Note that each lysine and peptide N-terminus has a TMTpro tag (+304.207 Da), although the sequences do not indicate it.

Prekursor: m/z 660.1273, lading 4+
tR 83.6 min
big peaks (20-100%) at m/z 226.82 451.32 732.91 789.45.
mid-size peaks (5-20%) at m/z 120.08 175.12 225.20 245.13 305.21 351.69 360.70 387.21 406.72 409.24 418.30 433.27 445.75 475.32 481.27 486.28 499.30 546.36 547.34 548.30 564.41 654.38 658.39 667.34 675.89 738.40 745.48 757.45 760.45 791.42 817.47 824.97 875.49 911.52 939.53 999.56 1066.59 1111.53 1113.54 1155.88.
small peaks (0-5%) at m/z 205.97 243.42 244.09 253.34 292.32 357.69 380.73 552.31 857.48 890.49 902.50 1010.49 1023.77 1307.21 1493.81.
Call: GALDVGATAINEEMKLAAVR
ID confidence: 99%
Modified residues: only the fixed ones | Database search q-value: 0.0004 | Residues whose order the peaks leave open: G1-A2, D4-V5, E12-V19
Fragment ions: 789.45 is y11++; 732.91 is y10++; 824.97 is y12++; 760.45 is b5; 817.47 is b6; 433.27 is b2; 939.53 is y15++; 875.49 is y13++; 675.89 is y9++; 175.12 is y1; 305.21 is whole tag; 546.36 is b3; 902.50 is y14-NH3++

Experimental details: The digestion used trypsin. Run on Orbitrap Fusion Lumos.